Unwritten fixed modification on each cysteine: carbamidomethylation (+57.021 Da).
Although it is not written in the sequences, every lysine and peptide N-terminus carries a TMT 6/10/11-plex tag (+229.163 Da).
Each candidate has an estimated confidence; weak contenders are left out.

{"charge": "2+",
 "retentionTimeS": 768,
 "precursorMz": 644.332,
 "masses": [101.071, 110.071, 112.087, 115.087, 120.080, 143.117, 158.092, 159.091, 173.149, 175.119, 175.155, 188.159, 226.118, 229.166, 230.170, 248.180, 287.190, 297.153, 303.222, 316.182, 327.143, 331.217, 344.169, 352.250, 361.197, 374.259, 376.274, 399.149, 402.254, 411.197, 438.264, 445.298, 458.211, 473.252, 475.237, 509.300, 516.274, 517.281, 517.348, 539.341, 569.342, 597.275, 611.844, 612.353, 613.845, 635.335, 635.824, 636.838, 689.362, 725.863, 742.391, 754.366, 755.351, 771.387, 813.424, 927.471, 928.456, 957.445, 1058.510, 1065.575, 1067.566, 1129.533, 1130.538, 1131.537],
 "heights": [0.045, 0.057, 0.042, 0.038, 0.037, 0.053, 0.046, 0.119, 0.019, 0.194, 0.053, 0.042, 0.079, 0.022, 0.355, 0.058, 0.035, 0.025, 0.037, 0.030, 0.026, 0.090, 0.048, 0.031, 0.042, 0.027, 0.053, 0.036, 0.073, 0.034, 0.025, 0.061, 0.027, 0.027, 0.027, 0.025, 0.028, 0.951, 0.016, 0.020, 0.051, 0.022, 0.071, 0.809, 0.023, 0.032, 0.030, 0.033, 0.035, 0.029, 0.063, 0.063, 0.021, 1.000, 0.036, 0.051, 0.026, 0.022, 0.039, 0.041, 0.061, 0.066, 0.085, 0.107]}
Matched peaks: y1 (175.119) | y2 (361.197) | y3 (475.237) | y6 (771.387) | y8 (957.445) | b1 (331.217) | b2 (402.254) | b3 (517.281) | b5 (742.391) | b6 (813.424) | b7 (927.471) | y1-NH3 (158.092) | y2-NH3 (344.169) | y3-NH3 (458.211) | y6-NH3 (754.366) | a1 (303.222) | a2 (374.259) | prec-NH3++ (635.824) | int. PQ (226.118) | int. PQA (297.153) | int. PQAN (411.197) | int. PQANW (597.275) | immonium Q (101.071) | immonium R-NH3 (112.087) | immonium W (159.091) | cleaved tag (230.170)
Peptide: TADPQANWR (99%)
Mods: only the fixed ones
Elemental formula: C53[13C]4H87N16[15N]O17
Calculated monoisotopic mass: 1286.6570 Da
Matched intensity: 60%
Backbone bonds with an ion: 7 of 8
Measured neutral mass: 1286.649 Da
Order not shown by the fragments: P4-Q5

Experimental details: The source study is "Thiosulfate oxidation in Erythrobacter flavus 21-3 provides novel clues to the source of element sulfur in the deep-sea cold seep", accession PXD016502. The sample originates from Qipengyuania flava. The peptides result from digestion with trypsin. Spectra were acquired by HCD fragmentation; the instrument was Q Exactive Plus.